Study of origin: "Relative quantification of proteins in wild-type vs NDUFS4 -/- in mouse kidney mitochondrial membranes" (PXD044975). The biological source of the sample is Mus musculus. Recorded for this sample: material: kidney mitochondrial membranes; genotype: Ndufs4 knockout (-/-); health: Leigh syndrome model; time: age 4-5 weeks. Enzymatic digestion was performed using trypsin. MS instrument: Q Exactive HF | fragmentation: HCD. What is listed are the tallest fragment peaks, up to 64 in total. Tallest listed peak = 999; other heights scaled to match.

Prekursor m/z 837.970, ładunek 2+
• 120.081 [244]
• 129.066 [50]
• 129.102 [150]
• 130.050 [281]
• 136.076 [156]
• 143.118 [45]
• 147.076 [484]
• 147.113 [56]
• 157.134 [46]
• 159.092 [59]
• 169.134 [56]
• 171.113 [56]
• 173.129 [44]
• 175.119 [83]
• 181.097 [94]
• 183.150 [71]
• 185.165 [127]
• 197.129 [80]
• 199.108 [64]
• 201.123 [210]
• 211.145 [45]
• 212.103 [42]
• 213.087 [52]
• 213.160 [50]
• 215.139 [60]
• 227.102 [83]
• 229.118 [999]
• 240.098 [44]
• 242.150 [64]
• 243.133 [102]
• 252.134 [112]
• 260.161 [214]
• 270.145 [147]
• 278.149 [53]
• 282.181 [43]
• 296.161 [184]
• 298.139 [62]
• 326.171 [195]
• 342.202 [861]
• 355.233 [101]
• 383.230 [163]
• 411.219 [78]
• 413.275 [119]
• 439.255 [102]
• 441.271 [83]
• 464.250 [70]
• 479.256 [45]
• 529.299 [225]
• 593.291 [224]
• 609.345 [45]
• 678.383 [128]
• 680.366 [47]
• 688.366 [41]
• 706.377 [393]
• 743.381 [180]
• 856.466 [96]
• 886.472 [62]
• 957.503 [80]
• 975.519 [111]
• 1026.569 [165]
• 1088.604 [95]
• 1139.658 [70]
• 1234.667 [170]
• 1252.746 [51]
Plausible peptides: {"VELVPPTPAEIPTAIQ": "very likely"}
Mods: none
Chemical formula: C77H127N17O24
Calculated mass: 1673.9240 Da
Explained intensity: 64%
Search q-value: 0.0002
From protein: ATP synthase F(0) complex subunit g, mitochondrial (Atp5mg, Q9CPQ8)
Termini: one end was not made by the enzyme
Order not shown by the fragments: V1-E2, P5-I11, P12-A14
Annotated peaks: [(229.12, "b2"), (342.20, "b3"), (147.08, "y1"), (130.05, "y1-NH3"), (529.30, "y5"), (593.29, "internal-PPTPAE"), (260.16, "y2"), (201.12, "a2"), (296.16, "internal-PPT"), (1234.67, "y12"), (383.23, "internal-IPTA"), (270.15, "internal-TPA"), (185.17, "internal-LV-CO"), (413.28, "a4"), (252.13, "internal-TPA-H2O"), (243.13, "y2-NH3"), (439.26, "internal-ELVP"), (181.10, "internal-PT-H2O"), (441.27, "b4"), (197.13, "internal-VP"), (183.15, "internal-IP-CO"), (464.25, "internal-PPTPA"), (242.15, "y2-H2O"), (199.11, "internal-PT"), (298.14, "internal-PAE"), (169.13, "internal-VP-CO"), (171.11, "internal-PT-CO"), (278.15, "internal-PPT-H2O"), (129.07, "y1-H2O"), (213.16, "internal-LV"), (211.15, "internal-IP")]